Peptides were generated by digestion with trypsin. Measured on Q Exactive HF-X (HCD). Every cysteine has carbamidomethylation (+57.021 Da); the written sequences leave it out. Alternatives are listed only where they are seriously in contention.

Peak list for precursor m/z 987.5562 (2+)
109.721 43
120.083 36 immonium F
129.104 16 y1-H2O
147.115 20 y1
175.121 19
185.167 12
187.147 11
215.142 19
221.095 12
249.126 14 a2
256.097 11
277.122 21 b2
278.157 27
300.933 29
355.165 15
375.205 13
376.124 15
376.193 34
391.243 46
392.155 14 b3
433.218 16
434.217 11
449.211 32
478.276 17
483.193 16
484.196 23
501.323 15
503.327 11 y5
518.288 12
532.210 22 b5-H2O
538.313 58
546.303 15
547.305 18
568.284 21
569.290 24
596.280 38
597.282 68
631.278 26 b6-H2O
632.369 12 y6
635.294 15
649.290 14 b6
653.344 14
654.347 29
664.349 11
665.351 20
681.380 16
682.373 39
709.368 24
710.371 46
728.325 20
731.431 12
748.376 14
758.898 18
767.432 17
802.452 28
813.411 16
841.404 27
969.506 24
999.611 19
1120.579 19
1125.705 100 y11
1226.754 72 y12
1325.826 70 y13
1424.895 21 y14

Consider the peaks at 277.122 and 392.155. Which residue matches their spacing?
The interval measures 115.033 and matches aspartate (D), residue mass 115.027.

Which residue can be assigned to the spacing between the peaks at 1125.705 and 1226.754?
Between the peaks lies a gap of 101.049, matching threonine (T), for which the residue mass is 101.048.

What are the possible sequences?
FEDGTVVTPALLVESGIVK (secure, 99%)

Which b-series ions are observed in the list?
b2, b3 and b6.